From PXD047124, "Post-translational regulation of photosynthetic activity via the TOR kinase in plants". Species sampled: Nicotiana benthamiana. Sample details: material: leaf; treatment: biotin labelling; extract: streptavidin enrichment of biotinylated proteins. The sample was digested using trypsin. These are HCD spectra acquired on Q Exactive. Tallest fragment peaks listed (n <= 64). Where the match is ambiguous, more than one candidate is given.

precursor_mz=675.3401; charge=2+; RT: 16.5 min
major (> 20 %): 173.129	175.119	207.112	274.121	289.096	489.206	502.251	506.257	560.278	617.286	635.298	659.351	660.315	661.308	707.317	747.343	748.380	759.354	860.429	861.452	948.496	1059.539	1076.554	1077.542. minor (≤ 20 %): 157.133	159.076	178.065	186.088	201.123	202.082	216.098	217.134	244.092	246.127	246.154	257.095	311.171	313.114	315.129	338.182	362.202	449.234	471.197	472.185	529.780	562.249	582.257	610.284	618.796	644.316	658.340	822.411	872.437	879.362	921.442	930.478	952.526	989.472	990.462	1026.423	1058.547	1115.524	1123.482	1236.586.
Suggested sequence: IC(+57.02)QSLIEGSNTK
Probability: 99%
Monoisotopic mass: 1348.6657 Da | Mass error: -0.0 ppm | Intensity explained: 44% | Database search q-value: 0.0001 | Observed mass: 1348.666 Da
Fragment matches: 173.129 = internal SL-CO, 201.123 = internal SL, 202.082 = internal SN, 216.098 = internal QS, 246.127 = a2, 274.121 = b2, 289.096 = internal C(+57.02)Q, 362.202 = y3, 449.234 = y4, 471.197 = b4-H2O, 472.185 = b4-NH3, 489.206 = b4, 506.257 = y5, 529.780 = y10-H2O(2+), 610.284 = y11-NH3(2+), 617.286 = y6-H2O, 618.796 = y11(2+), 635.298 = y6, 748.380 = y7, 930.478 = y9-H2O, 948.496 = y9, 1058.547 = y10-H2O, 1076.554 = y10, 1236.586 = y11